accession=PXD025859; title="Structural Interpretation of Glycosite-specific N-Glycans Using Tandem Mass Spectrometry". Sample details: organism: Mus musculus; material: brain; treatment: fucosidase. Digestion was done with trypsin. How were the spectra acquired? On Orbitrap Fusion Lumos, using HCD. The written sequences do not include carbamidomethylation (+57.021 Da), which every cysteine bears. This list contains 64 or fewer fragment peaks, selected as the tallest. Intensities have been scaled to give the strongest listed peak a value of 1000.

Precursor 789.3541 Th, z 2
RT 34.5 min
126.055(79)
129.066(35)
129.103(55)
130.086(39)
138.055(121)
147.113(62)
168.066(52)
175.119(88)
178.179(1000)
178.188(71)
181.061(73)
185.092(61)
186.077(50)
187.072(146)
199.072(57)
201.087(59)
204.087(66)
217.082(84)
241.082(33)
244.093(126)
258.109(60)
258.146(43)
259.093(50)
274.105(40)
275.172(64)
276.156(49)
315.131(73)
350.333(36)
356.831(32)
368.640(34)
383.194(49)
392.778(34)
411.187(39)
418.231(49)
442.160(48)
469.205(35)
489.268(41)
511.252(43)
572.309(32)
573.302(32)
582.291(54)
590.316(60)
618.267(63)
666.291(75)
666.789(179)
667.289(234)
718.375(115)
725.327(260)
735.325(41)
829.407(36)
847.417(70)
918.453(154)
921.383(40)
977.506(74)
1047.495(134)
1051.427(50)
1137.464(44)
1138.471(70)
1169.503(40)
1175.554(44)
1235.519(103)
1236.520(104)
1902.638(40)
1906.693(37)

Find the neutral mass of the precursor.
1576.694 Da = 2 × (m/z − 1.00728).

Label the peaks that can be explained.
y1+	147.113
y3+	275.172
y4+	418.231
y5+	489.268
y6+	590.316
y8+	718.375
y9+	847.417
y10+	918.453
y11+	1047.495
y13+	1175.554
b2+	217.082
b3+	274.105
y1-H2O+	129.103
y1-NH3+	130.086
y3-NH3+	258.146
y6-H2O+	572.309
y9-H2O+	829.407
b2-H2O+	199.072
b5-H2O+	442.160
int. GEG	244.093
int. EGA	258.109
int. GEGA	315.131

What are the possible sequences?
1. ESGEGAEAEGATAE[+14.0157]GAK - fairly high

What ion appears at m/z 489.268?
The peak at m/z 489.268 belongs to y5+, i.e. the last 5 residues (AEGAK), charge 1+.

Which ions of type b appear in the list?
b2 and b3.

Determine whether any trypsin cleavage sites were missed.
Missed sites: 0.

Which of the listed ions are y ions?
y1, y3, y4, y5, y6, y8, y9, y10, y11 and y13.